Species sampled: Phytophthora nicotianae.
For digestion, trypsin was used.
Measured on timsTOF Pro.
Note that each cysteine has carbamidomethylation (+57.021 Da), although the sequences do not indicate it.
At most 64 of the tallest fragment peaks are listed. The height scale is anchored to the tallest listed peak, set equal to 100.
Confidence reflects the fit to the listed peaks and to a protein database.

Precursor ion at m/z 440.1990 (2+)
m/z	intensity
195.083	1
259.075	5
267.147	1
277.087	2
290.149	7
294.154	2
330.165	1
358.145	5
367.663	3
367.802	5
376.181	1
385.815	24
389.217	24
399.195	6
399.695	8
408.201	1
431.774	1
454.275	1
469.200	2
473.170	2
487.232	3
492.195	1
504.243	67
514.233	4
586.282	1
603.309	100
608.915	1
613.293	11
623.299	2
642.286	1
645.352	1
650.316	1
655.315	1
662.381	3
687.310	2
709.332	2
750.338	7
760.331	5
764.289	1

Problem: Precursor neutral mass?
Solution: 878.383 Da, which is the difference m/z − 1.00728 multiplied by 2.

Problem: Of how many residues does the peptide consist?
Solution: The peptide is 7 residues long.

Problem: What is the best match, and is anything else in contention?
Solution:
  EM(ox)VDVDR (prob. 99%)

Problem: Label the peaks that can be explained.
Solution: y5 (603.309), y4 (504.243), y3 (389.217), y2 (290.149), y6 (750.338), b2-H2O (259.075), b3-H2O (358.145), b2 (277.087), b4-H2O (473.170), parent-CH4SO++ (408.201), y5-NH3 (586.282)

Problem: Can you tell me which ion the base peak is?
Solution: Ion y5 is the peak at m/z 603.309: the last 5 residues (VDVDR), charge 1+.

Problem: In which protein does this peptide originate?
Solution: EF-hand domain-containing protein (AM587_10015771, A0A0W8DWC5), residues 118 to 124; the same sequence is also encoded elsewhere (other genes: 1).